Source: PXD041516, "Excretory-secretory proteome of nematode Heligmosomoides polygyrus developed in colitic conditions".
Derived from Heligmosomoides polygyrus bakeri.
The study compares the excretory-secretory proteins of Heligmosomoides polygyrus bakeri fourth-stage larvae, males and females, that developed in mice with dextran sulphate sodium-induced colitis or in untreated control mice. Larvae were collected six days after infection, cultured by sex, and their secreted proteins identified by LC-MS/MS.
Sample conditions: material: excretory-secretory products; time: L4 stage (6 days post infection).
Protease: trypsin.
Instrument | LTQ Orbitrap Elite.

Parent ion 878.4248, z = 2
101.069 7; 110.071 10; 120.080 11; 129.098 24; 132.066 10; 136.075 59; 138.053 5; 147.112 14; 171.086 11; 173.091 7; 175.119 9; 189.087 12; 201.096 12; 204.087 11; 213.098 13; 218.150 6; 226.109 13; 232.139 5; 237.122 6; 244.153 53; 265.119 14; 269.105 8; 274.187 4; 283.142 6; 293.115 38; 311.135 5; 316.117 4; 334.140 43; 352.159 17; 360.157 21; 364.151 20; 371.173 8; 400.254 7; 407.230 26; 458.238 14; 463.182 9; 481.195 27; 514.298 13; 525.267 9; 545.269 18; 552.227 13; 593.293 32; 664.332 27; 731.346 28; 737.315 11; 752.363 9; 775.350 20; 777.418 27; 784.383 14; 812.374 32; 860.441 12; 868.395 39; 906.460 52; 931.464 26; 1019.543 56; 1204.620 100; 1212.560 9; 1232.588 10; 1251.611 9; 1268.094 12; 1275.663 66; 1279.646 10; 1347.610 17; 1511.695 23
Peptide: STYEAGQLELAGEYPK
Estimated confidence: confident, 99%
PTMs: none
Backbone bonds with an ion: 10 of 15
Source protein: Transthyretin-like family protein (HPBE_LOCUS10973, A0A183FSN2)
Species: Heligmosomoides polygyrus
Fragment annotation: [(147.112, "y1 +K"), (407.230, "y3 +YP"), (593.293, "y5 +GE"), (664.332, "y6 +A"), (777.418, "y7 +L"), (906.460, "y8 +E"), (1019.543, "y9 +L"), (1204.620, "y11 +GQ"), (1275.663, "y12 +A"), (784.383, "y14++ +YE"), (189.087, "b2 +ST"), (481.195, "b4 +YE"), (552.227, "b5 +A"), (737.315, "b7 +GQ"), (334.140, "b3-H2O"), (463.182, "b4-H2O"), (237.122, "internal TY-CO"), (265.119, "internal TY"), (293.115, "internal YE"), (364.151, "internal YEA"), (136.075, "imm(Y)")]